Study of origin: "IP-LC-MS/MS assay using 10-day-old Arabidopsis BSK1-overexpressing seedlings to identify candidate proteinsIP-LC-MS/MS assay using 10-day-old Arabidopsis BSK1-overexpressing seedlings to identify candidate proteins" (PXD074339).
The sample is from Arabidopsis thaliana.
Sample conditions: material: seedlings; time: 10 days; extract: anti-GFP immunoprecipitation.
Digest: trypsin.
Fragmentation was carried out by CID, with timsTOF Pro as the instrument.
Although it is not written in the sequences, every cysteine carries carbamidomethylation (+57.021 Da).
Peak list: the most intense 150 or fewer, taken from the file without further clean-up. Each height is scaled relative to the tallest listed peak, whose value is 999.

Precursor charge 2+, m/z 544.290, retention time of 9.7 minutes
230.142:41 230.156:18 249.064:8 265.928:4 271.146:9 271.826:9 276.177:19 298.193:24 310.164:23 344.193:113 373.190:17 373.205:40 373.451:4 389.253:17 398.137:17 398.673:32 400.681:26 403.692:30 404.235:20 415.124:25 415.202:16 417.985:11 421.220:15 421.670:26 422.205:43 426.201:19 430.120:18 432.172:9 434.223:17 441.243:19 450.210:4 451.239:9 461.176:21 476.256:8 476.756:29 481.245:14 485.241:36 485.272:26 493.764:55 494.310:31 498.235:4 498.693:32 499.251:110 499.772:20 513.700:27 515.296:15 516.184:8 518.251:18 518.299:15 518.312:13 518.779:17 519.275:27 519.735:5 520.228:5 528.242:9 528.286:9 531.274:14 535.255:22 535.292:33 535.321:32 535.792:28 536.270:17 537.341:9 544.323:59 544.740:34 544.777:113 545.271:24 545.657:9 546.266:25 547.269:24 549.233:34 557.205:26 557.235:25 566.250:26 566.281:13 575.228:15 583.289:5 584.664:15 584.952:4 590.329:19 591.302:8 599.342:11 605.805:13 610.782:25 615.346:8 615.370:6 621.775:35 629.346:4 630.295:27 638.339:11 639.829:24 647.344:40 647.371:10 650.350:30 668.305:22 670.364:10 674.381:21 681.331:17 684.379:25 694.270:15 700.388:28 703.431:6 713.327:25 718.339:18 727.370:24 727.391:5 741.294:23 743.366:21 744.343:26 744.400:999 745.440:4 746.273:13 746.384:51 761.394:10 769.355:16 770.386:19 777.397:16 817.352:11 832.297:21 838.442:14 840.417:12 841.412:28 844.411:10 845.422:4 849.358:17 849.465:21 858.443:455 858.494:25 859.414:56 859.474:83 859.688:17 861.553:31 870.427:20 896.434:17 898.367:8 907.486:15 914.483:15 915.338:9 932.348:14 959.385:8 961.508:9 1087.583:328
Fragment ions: 230.156 b2 | 344.193 b3 | 389.253 y3 | 441.243 b4 | 493.764 y8 2+ | 518.299 y4 | 535.292 prec-H2O 2+ | 535.792 prec-H2O 2+ isotope | 647.344 y5 | 681.331 b6-H2O | 727.370 y6-NH3 | 744.400 y6 | 840.417 y7-H2O | 841.412 y7-NH3 | 858.443 y7 | 896.434 b8-NH3 | 1087.583 prec
Peptide: TKNPEEITR
Confidence in the match: very strong
Elemental formula: C45H78N14O17; Monoisotopic mass: 1086.5669 Da; Share of listed intensity explained: 46%; Cleavages seen: 6 of 8; Measured neutral mass: 1086.565 Da; Stretches of unproven order: I7-R9